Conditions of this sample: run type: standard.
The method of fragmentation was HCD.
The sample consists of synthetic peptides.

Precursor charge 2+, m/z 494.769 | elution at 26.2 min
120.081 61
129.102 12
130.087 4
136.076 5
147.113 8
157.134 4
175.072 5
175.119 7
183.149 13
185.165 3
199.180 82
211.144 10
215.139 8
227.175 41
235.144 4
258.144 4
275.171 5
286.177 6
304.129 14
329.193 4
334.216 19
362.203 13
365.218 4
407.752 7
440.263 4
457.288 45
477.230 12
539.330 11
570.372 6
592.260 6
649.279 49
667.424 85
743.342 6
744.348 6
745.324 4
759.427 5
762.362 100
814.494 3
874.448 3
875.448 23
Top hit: ILLGDDSQK
Posterior probability: 0.99
PTMs: none; Molecular formula: C42H73N11O16; Calculated monoisotopic mass: 987.5237 Da; Share of listed intensity explained: 51%; Precursor neutral mass: 987.523 Da
Identified fragments: y1-H2O (129.102), y1-NH3 (130.087), y1 (147.113), a2 (199.180), b2 (227.175), y2-NH3 (258.144), y2 (275.171), y3 (362.203), y4 (477.230), y5 (592.260), y6 (649.279), y7-H2O (744.348), y7 (762.362), y8 (875.448)